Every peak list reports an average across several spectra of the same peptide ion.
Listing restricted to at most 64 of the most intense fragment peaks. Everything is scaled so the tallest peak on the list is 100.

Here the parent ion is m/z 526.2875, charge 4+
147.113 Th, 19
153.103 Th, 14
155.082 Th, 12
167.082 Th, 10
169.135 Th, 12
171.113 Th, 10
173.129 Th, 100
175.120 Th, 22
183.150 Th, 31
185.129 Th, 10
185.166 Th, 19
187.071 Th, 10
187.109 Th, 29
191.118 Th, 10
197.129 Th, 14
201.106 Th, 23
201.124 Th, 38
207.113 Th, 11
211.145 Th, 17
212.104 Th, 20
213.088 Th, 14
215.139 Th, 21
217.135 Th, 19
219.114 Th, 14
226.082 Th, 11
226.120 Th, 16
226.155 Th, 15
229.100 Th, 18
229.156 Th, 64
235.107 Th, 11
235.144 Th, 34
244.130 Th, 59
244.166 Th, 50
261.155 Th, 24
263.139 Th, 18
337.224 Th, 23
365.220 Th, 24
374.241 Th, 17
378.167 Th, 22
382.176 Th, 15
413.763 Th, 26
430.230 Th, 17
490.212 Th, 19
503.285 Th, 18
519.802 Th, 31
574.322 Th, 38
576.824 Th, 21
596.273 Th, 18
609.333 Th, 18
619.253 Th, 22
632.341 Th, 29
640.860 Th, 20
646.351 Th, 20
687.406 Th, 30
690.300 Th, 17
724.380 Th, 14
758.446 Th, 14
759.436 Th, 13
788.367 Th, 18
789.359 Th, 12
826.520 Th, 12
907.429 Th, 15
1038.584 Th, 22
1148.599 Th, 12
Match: FAYVDILQNPDIRAELPK, 0.99
PTMs: none
Formula: C97H152N24O28
Monoisotopic mass: 2101.1208 Da
Source protein: Glutaredoxin 4 (grxD, P0AC69)
Taxon: Escherichia coli
Fragment assignments: {"147.113": "y1+", "191.118": "a2+", "201.106": "b2-H2O+", "219.114": "b2+", "226.155": "y2-H2O+", "244.166": "y2+", "378.167": "internal-YVD", "382.176": "b3+", "413.763": "y7++", "519.802": "y9++", "574.322": "y15+++", "576.824": "y10++", "596.273": "b5+", "632.341": "y11-NH3++", "640.860": "y11++", "826.520": "y7+"}

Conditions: The sample is from Escherichia coli. Fragmentation | HCD.